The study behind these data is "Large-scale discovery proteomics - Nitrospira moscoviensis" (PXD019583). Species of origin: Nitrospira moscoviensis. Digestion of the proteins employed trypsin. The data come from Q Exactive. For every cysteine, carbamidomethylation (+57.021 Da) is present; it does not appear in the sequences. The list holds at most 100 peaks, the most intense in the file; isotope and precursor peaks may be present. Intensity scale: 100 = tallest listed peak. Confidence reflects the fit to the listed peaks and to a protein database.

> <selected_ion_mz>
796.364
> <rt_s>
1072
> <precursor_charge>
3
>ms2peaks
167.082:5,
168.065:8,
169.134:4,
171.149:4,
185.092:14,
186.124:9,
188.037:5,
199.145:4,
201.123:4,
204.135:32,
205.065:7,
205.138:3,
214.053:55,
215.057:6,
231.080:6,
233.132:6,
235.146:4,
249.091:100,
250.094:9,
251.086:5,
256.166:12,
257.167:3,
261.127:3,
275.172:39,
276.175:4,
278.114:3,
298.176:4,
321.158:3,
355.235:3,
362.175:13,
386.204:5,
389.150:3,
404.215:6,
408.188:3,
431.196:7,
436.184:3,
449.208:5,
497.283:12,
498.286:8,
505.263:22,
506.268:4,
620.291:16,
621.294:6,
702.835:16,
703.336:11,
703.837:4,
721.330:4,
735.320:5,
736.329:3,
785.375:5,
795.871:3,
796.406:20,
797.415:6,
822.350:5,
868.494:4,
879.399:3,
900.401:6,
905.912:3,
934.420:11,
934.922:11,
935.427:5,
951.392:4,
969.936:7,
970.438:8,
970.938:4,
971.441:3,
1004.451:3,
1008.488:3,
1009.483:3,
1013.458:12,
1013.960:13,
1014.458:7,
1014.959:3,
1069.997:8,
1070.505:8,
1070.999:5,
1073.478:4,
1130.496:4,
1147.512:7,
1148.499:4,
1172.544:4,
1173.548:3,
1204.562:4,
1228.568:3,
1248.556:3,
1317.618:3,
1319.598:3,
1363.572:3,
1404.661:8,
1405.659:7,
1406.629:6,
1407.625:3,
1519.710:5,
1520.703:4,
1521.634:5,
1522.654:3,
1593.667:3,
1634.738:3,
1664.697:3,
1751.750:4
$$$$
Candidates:
#1 TM[+15.9949]ISAGGYADTRPVESN[+0.9840]DTEAGK (prob. 99%)
Bond coverage: 15 of 22
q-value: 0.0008
Protein match: OmpA-like domain-containing protein (NITMOv2_2507, A0A0K2GD97)
Measured neutral mass: 2386.070 Da
Order taken from the database: T1-M2, G7-D10, T11-R12, P13-V14, G22-K23
Annotation: 185.092 b2-CH4SO | 186.124 y2-H2O | 201.123 int IS | 204.135 y2 | 205.138 y2 iso1 | 231.080 b2-H2O | 233.132 int M[+15.9949]I-CO | 249.091 b2 | 250.094 b2 iso1 | 261.127 int M[+15.9949]I | 275.172 y3 | 276.175 y3 iso1 | 278.114 int GGY | 298.176 b3-CH4SO | 362.175 b3 | 386.204 y4-H2O | 404.215 y4 | 431.196 b4-H2O | 449.208 b4 | 505.263 y5 | 506.268 y5 iso1 | 620.291 y6 | 621.294 y6 iso1 | 702.835 y13 2+ | 703.336 y13 2+ iso1 | 703.837 y13 2+ iso2 | 735.320 y7 | 736.329 y7 iso1 | 822.350 y8 | 905.912 y17 2+ | 934.420 y18 2+ | 934.922 y18 2+ iso1 | 935.427 y18 2+ iso2 | 951.392 y9 | 969.936 y19 2+ | 970.438 y19 2+ iso1 | 970.938 y19 2+ iso2 | 971.441 y19 2+ iso3 | 1004.451 y20-H2O 2+ | 1013.458 y20 2+ | 1013.960 y20 2+ iso1 | 1014.458 y20 2+ iso2 | 1014.959 y20 2+ iso3 | 1069.997 y21 2+ | 1070.505 y21 2+ iso1 | 1070.999 y21 2+ iso2 | 1130.496 y11-NH3 | 1147.512 y11 | 1319.598 b13-H2O | 1404.661 y13 | 1405.659 y13 iso1 | 1634.738 b16-H2O